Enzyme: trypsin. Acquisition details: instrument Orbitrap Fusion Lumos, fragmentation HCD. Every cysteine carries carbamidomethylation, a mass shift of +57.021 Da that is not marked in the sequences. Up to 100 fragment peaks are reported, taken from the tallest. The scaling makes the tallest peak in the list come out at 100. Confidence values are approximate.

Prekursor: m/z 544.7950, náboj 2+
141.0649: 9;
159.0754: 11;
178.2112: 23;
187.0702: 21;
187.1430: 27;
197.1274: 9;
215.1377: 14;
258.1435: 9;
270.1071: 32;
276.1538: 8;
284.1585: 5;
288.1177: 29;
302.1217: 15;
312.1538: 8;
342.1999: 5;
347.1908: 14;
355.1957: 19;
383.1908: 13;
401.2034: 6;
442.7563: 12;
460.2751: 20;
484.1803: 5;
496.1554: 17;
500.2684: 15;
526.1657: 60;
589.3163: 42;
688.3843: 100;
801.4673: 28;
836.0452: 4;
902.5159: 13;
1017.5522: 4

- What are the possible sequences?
  ADTLVELAEK, 0.99

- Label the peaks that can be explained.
  a2 (159.0754), b2 (187.0702), TL-CO internal (187.1430), TL-H2O internal (197.1274), TL internal (215.1377), y2-H2O (258.1435), b3-H2O (270.1071), y2 (276.1538), b3 (288.1177), LVE internal (342.1999), y3 (347.1908), b4-H2O (383.1908), b4 (401.2034), y8-H2O 2+ (442.7563), y4 (460.2751), b5 (500.2684), y5 (589.3163), y6 (688.3843), y7 (801.4673), y8 (902.5159)

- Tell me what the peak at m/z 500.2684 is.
  That's b5 at m/z 500.2684, in other words the first 5 residues (ADTLV), charge 1+.